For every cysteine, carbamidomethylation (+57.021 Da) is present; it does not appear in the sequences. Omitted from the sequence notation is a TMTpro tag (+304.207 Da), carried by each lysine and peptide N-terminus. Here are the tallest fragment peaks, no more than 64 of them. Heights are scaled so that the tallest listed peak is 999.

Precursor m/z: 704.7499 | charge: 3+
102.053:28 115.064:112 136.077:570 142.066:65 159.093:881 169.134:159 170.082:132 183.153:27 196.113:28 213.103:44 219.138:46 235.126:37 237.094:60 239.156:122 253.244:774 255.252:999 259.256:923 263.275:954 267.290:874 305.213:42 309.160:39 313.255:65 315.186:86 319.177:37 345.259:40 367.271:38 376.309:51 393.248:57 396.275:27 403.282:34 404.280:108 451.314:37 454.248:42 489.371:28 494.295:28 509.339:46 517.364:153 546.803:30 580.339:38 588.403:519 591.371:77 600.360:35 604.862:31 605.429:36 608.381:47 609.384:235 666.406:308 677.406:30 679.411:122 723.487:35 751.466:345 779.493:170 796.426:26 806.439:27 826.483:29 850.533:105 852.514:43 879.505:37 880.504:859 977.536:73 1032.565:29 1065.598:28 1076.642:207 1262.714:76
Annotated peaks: 451.314 (y1), 609.384 (y3), 666.406 (y4), 779.493 (y5), 850.533 (y6), 404.280 (b1), 517.364 (b2), 588.403 (b3), 751.466 (b4), 880.504 (b5), 1076.642 (b7), 1262.714 (b8), 591.371 (y3-H2O), 489.371 (a2), 852.514 (a5), 102.053 (Imm-E), 136.077 (Imm-Y), 159.093 (Imm-W), 305.213 (cleaved tag)
Likeliest peptide: VLAYEPVWAIGTGK
Confidence: confident, 99%
Next best: nothing close
Formula: C88[13C]14H160N18[15N]4O25; Calculated mass: 2111.2276 Da; Share of listed intensity explained: 42%; Bonds covered: 11 of 13; Measured neutral mass: 2111.228 Da; Termini: one end was not made by the enzyme; Order not fixed by the main ion series: P6-V7, T12-G13

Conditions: The sample was sourced from Cricetulus griseus. The sample: run type: fraction series; strain: CHO-K1 GS; material: cells; extract: tryptic peptides, high pH reversed-phase fraction; fraction: fraction 4. The proteins had been digested by trypsin. MS used: timsTOF Pro.